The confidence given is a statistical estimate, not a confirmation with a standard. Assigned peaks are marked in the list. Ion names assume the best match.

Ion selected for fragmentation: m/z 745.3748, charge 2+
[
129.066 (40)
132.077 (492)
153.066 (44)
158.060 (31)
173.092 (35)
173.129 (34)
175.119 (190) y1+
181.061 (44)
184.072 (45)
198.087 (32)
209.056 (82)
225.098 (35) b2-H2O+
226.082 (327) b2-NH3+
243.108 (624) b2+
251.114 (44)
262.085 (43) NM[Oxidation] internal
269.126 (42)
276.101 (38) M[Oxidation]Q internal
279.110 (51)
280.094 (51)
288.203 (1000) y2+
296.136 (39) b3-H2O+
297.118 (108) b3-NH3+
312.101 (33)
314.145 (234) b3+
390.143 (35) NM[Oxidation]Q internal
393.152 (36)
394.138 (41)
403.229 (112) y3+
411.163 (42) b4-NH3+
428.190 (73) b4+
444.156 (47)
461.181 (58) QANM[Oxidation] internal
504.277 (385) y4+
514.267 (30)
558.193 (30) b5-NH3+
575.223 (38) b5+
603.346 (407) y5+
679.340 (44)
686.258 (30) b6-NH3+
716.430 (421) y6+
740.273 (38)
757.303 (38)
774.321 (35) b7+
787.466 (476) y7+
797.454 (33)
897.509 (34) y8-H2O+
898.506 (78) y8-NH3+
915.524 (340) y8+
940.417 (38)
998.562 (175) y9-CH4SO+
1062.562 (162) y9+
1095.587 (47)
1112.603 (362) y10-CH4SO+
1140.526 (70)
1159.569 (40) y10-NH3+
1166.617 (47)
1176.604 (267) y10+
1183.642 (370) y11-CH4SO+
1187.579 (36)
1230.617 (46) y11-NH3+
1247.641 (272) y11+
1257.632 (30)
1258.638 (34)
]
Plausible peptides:
#1 NQANM[Oxidation]QALVTDLR (99%)
PTMs: oxidation on M5 | Theoretical neutral mass: 1488.7355 Da | Explained intensity: 80% | Bonds covered: 11 of 12 | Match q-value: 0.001 | Protein match: Propionyl CoA carboxylase beta subunit (lpg1827, Q5ZUH1) | Protein positions: 18-30 | Observed mass: 1488.735 Da | Termini: one end was not made by the enzyme | Residues the ladder does not order: N1-Q2

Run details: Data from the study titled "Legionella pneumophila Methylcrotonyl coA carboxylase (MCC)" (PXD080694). Organisms in this study: Legionella pneumophila subsp. pneumophila and Legionella pneumophila subsp. pneumophila str. Philadelphia 1. Endogenous methylcrotonyl-CoA carboxylase from Legionella pneumophila was purified by affinity chromatography and resolved by SDS-PAGE. Excised gel bands were analysed by mass spectrometry to confirm the protein components identified in the cryo-EM structure. Recorded for this sample: strain: Philadelphia 1 (ATCC 33152); extract: StrepXT affinity purification, SDS-PAGE gel band. Proteins were subjected to digestion with trypsin. Spectra were acquired on Orbitrap Exploris 240.